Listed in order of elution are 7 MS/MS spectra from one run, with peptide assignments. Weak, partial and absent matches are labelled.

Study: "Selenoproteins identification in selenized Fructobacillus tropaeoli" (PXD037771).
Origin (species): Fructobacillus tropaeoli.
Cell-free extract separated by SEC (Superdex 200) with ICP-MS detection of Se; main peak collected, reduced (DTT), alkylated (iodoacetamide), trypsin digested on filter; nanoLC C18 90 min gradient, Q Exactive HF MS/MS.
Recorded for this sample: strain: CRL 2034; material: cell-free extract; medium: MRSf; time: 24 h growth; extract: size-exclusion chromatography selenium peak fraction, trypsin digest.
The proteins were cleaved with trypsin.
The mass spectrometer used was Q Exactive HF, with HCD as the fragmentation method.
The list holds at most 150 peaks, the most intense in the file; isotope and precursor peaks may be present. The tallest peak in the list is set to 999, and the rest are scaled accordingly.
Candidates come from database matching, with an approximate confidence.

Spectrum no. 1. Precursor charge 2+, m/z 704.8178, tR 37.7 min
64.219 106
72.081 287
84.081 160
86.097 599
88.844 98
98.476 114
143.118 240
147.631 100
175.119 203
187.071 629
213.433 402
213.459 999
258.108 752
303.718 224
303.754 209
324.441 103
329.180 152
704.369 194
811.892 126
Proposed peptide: GEAVTEEEM[Oxidation]IER
Match probability: 90%
Fragment matches:
258.108	b3
187.071	b2
86.097	immonium L/I
72.081	immonium V
175.119	y1

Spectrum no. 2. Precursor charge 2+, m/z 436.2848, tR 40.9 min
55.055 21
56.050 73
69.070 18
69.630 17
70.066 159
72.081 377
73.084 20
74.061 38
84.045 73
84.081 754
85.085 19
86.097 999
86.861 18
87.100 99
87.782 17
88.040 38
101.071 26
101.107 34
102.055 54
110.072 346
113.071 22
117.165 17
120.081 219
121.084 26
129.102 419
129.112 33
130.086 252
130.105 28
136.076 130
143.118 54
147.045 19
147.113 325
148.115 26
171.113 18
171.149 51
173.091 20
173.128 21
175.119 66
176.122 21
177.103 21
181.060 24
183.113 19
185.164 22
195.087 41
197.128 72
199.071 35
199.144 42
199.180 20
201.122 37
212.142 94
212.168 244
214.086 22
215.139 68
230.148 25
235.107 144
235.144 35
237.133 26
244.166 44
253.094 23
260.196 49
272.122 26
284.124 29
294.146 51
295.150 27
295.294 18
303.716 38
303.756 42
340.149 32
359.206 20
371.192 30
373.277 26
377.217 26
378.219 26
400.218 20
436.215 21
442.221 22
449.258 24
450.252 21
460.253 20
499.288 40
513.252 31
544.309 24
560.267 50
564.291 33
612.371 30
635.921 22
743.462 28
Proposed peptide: KGDVVLLK
Match probability: 99%
Fragment matches:
86.097	immonium L/I
84.081	immonium K-NH3
129.102	y1-H2O
72.081	immonium V
147.113	y1
130.086	y1-NH3
87.100	immonium L/I iso1
260.196	y2
499.288	b5
88.040	immonium D
101.107	a1
612.371	b6
371.192	internal GDVV
284.124	b3-NH3
743.462	y7
130.105	y1-H2O iso1
373.277	y3
272.122	internal GDV
148.115	y1 iso1
400.218	b4
73.084	immonium V iso1
85.085	immonium K-NH3 iso1

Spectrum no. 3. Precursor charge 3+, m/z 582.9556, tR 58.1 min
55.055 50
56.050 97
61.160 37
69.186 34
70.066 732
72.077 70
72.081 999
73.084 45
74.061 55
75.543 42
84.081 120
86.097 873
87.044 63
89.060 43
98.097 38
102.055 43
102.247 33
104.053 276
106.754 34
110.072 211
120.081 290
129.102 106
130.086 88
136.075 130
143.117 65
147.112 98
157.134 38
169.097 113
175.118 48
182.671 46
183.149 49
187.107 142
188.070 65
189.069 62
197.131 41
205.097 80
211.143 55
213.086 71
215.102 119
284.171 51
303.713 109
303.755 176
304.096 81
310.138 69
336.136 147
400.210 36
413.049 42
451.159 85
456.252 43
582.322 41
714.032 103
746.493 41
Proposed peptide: VDMGFLPPDGYVTAHK
Match probability: 80%
Fragment matches:
72.081	immonium V
86.097	immonium L/I
70.066	immonium P
120.081	immonium F
104.053	immonium M
110.072	immonium H
336.136	internal MGF
187.107	a2
136.075	immonium Y
84.081	immonium K-NH3
215.102	b2
129.102	y1-H2O
147.112	y1
130.086	y1-NH3
304.096	internal DMG
205.097	internal GF
213.086	internal PD
310.138	internal PPD
189.069	internal MG
74.061	y1²⁺
211.143	internal LP
284.171	y2
183.149	internal LP-CO
73.084	immonium V iso1
456.252	y4

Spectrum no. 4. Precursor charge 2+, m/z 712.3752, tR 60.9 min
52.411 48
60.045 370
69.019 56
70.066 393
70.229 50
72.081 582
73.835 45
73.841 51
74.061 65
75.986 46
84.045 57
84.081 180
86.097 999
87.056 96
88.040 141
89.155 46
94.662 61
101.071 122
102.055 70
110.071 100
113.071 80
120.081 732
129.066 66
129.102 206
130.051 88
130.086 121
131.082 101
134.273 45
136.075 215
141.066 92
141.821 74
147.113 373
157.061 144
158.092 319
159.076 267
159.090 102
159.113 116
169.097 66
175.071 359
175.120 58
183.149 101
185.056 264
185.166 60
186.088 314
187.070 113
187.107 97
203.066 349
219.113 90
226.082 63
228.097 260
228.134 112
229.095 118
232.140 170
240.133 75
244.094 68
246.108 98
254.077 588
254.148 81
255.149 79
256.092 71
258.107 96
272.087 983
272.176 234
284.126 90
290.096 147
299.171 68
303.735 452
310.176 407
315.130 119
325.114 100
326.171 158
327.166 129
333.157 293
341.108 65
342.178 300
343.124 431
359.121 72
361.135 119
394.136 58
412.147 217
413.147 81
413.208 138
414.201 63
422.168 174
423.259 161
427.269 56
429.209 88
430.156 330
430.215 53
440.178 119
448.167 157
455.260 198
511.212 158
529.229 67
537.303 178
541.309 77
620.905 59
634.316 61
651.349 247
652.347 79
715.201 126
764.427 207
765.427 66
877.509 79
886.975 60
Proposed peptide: DSSASVILNNLYK
Match probability: 99%
Fragment matches:
86.097	immonium L/I
272.087	b3-H2O
72.081	immonium V
343.124	b4-H2O
310.176	y2
147.113	y1
60.045	immonium S
175.071	a2
203.066	b2
430.156	b5-H2O
342.178	internal LNN
185.056	b2-H2O
228.097	internal SSA-H2O
651.349	y5
136.075	immonium Y
764.427	y6
129.102	y1-H2O
455.260	internal ILNN
84.081	immonium K-NH3
537.303	y4
423.259	y3
448.167	b5
290.096	b3
88.040	a1
130.086	y1-NH3
361.135	b4
246.108	internal SSA
87.056	immonium N
877.509	y7
652.347	y5 iso1
529.229	b6-H2O
765.427	y6 iso1
634.316	y5-NH3

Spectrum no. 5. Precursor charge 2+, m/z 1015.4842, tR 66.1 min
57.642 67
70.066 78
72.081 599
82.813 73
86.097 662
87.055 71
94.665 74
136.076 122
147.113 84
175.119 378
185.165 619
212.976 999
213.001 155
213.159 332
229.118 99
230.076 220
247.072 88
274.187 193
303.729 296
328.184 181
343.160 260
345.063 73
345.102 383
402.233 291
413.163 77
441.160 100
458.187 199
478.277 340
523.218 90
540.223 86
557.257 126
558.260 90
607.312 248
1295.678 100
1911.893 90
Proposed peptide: VLDNDLM[Oxidation]FDGSSIEGFVR
Match probability: 90%
Fragment matches:
86.097	immonium L/I
185.165	a2
72.081	immonium V
345.102	internal DND
175.119	y1
478.277	y4
213.159	b2
343.160	internal LDN
607.312	y5
230.076	internal DN
458.187	internal LDND
274.187	y2
328.184	b3
557.257	b5
229.118	internal LD
558.260	b5 iso1
523.218	internal DLM[Oxidation]F
540.223	b5-NH3
87.055	immonium N

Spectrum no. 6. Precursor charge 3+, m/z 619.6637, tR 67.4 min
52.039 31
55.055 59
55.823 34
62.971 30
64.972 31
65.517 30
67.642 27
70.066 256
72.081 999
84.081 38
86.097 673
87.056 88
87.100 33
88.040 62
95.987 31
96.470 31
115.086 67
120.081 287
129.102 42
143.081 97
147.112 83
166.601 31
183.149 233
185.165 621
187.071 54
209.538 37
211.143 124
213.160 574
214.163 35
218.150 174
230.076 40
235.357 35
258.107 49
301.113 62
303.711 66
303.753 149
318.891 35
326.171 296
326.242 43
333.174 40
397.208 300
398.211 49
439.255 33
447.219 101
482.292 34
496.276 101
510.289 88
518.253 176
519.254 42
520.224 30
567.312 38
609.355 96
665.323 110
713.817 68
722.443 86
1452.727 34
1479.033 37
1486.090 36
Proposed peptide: LVLPIDAVAADNFANDAK
Match probability: 99%
Fragment matches:
72.081	immonium V
86.097	immonium L/I
185.165	a2
213.160	b2
397.208	internal PIDA
326.171	internal PID
120.081	immonium F
70.066	immonium P
183.149	internal LP-CO
518.253	y5
218.150	y2
211.143	internal LP
665.323	y6
447.219	y4
496.276	internal PIDAV
143.081	internal AA
87.056	immonium N
722.443	b7
147.112	y1
115.086	internal AA-CO
88.040	immonium D
301.113	internal ADN
187.071	internal DA
398.211	internal PIDA iso1
258.107	internal AAD
326.242	b3
129.102	y1-H2O
519.254	y5 iso1
230.076	internal DN
333.174	y3
84.081	immonium K-NH3
567.312	internal PIDAVA
214.163	b2 iso1
439.255	internal LPID
87.100	immonium L/I iso1

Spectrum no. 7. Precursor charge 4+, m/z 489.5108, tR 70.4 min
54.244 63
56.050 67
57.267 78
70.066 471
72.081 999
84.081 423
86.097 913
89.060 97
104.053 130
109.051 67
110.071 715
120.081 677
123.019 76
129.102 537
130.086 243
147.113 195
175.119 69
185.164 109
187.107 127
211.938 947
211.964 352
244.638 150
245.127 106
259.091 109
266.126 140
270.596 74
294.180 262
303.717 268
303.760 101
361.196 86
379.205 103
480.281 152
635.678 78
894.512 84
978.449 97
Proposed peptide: HQLHMEKPFLDVSVFK
Match probability: 90%
Fragment matches:
72.081	immonium V
86.097	immonium L/I
110.071	immonium H
120.081	immonium F
129.102	y1-H2O
70.066	immonium P
84.081	immonium K-NH3
294.180	y2
130.086	y1-NH3
147.113	y1
480.281	y4
266.126	b2
104.053	immonium M
187.107	internal VS
245.127	internal PF
379.205	b3
361.196	b3-H2O